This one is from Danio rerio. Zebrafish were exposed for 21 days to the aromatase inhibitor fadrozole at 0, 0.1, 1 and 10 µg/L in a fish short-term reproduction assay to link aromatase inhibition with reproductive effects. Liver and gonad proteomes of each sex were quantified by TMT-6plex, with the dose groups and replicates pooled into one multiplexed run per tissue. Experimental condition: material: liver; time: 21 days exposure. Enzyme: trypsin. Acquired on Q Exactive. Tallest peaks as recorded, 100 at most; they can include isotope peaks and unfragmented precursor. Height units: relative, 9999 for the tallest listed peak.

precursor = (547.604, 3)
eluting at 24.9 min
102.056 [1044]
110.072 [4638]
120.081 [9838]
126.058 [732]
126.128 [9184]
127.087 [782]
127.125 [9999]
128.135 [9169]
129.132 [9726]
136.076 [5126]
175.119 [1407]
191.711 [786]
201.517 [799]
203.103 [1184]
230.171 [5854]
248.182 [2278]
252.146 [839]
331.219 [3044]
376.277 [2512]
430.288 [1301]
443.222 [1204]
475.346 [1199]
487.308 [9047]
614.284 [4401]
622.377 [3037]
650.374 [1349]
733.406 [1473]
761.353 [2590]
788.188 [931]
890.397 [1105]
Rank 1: [TMT6plex]-TVGYTEFGNMHR
Certainty: 0.99
Modifications: a TMT 6/10/11-plex tag on the N-terminus
Formula: C69[13C]4H110N19[15N]O21S
Monoisotopic mass: 1639.7980 Da
Explained intensity: 89%
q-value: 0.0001
Order not fixed by the main ion series: G8-N9, M10-H11
Interpreted peaks: imm(E) (102.06); imm(H) (110.07); imm(F) (120.08); tag reporter (126.13); tag reporter (127.13); tag reporter (128.14); tag reporter (129.13); imm(Y) (136.08); y1 (175.12); whole tag (230.17); b1 (331.22); b2 (430.29); y3 (443.22); b3 (487.31); y5 (614.28); a4 (622.38); b4 (650.37); b5-H2O (733.41); y6 (761.35); y7 (890.40)